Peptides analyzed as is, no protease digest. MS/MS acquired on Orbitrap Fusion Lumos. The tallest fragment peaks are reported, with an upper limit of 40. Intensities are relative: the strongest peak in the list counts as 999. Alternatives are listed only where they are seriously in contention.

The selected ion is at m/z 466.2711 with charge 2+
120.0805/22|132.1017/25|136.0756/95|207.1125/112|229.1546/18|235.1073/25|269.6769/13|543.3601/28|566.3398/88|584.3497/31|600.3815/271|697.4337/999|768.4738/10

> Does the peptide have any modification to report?
No, none to report.

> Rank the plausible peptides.
1. YAPGARLAL, probability 99%

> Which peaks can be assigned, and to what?
697.4337: y7, 600.3815: y6, 207.1125: a2, 136.0756: Y immonium, 566.3398: PGARLA internal, 543.3601: y5, 235.1073: b2, 132.1017: y1, 768.4738: y8

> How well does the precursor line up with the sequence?
Calculated m/z: 466.2716; error: -1.1 ppm.